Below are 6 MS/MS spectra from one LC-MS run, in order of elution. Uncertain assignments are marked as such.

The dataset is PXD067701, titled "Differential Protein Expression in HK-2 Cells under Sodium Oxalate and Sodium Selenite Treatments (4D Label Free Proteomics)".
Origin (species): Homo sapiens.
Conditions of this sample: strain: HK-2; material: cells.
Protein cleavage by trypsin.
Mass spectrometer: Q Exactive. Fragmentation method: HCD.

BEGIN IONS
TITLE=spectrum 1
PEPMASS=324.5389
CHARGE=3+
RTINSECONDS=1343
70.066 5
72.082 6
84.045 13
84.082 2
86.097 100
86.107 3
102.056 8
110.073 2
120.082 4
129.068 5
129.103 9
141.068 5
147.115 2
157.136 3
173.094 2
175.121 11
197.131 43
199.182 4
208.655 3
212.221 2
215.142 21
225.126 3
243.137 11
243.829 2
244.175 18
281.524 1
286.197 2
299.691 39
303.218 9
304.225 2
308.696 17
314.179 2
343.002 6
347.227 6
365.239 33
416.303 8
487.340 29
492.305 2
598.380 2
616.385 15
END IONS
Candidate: ELLEAIKR
Estimated confidence: 0.99
PTMs: none; Theoretical neutral mass: 970.5811 Da; Intensity explained: 76%; Observed mass: 970.595 Da
Fragment ions: 175.121 -> y1+, 303.218 -> y2+, 416.303 -> y3+, 208.655 -> y3++, 487.340 -> y4+, 244.175 -> y4++, 616.385 -> y5+, 308.696 -> y5++, 365.239 -> y6++, 243.829 -> y6+++, 281.524 -> y7+++, 243.137 -> b2+, 598.380 -> y5-H2O+, 299.691 -> y5-H2O++, 225.126 -> b2-H2O+, 102.056 -> a1+, 215.142 -> a2+, 84.045 -> Imm-E-H2O, 84.082 -> Imm-K-NH3, 86.097 -> Imm-L/I

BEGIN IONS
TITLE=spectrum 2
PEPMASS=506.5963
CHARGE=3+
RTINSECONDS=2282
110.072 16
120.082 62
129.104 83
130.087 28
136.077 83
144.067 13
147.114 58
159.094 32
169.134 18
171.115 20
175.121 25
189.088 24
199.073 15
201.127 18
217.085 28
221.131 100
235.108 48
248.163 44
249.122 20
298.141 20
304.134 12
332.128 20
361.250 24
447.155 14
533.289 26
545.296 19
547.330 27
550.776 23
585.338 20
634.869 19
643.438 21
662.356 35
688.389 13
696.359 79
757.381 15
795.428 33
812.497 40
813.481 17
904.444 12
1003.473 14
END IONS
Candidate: GVLGASEFC[Carbamidomethyl]LHTAR
Estimated confidence: 0.55
Next best: SQDVELWEGEVVK 0.05
Observed mass: 1516.767 Da
Fragment ions (first sequence): 175.121 -> y1+, 757.381 -> y6+, 904.444 -> y7+, 129.104 -> a2+, 110.072 -> Imm-H, 120.082 -> Imm-F

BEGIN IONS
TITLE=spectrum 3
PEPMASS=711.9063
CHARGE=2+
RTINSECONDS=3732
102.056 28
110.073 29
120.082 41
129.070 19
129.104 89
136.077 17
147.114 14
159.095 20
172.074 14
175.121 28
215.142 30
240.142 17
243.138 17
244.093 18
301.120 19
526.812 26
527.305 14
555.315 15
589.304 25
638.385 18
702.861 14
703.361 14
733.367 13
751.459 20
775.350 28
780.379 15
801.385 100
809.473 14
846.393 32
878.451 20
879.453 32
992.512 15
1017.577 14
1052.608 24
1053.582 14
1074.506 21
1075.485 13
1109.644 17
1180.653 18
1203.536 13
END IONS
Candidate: EIAGPGFINVHLR
Estimated confidence: 0.99
PTMs: none; Theoretical neutral mass: 1421.7779 Da; Intensity explained: 33%; Observed mass: 1421.798 Da
Fragment ions: 175.121 -> y1+, 638.385 -> y5+, 751.459 -> y6+, 1052.608 -> y9+, 526.812 -> y9++, 1109.644 -> y10+, 555.315 -> y10++, 1180.653 -> y11+, 243.138 -> b2+, 102.056 -> a1+, 215.142 -> a2+, 110.073 -> Imm-H, 120.082 -> Imm-F

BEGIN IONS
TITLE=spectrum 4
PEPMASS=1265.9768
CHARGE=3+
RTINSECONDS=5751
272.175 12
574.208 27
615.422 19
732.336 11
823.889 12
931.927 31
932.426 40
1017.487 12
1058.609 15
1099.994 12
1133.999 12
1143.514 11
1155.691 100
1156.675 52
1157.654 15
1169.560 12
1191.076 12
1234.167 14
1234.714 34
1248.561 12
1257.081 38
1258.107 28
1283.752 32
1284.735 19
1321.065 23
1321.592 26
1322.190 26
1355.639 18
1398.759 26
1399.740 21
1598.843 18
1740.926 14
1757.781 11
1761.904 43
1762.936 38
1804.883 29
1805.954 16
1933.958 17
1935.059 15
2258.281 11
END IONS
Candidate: FC[Carbamidomethyl]HEPC[Carbamidomethyl]RPLHQLATDSTFSLDQPGGTLDLTLIR
Estimated confidence: 0.90
PTMs: carbamidomethylation on C2 and carbamidomethylation on C6; Theoretical neutral mass: 3794.8509 Da; Intensity explained: 39%; Observed mass: 3794.909 Da
Fragment ions: 615.422 -> y5+, 1058.609 -> y10+, 1155.691 -> y11+, 1283.752 -> y12+, 1398.759 -> y13+, 574.208 -> b4+, 823.889 -> b13++, 931.927 -> b15++, 1257.081 -> b21++, 1133.999 -> b19-H2O++, 1248.561 -> b21-NH3++, 932.426 -> b15++ 13C

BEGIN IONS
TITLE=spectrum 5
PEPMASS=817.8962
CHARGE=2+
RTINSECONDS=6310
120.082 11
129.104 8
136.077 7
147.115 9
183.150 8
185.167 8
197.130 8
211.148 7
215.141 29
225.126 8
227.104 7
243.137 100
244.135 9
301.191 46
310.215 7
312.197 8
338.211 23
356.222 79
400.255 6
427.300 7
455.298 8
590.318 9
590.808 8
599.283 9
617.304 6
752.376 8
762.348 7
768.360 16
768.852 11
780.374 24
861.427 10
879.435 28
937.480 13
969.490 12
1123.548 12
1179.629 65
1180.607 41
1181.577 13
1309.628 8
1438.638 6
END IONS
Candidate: VPEGEWGQFMDALR
Estimated confidence: 0.65
Observed mass: 1633.778 Da
Fragment ions: 752.376 -> y6+, 937.480 -> y8+, 1123.548 -> y9+, 1309.628 -> y11+, 1438.638 -> y12+, 768.360 -> y13++, 197.130 -> b2+, 120.082 -> Imm-F

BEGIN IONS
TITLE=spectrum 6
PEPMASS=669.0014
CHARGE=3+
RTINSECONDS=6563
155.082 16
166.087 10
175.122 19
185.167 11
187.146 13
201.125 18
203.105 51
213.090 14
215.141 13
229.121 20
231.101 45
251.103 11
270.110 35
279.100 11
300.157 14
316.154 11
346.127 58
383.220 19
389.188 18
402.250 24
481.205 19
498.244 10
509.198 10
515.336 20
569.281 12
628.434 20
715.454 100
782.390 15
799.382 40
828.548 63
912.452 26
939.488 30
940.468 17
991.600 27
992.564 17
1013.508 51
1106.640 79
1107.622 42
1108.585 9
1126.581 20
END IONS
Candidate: GPDFFTDVITIETADHAR
Estimated confidence: 0.99
PTMs: none; Theoretical neutral mass: 2003.9589 Da; Intensity explained: 25%; Observed mass: 2003.982 Da
Fragment ions: 175.122 -> y1+, 383.220 -> y3+, 498.244 -> y4+, 569.281 -> y5+, 799.382 -> y7+, 912.452 -> y8+, 1013.508 -> y9+, 1126.581 -> y10+, 155.082 -> b2+, 270.110 -> b3+, 1108.585 -> y10-H2O+, 316.154 -> internal TDV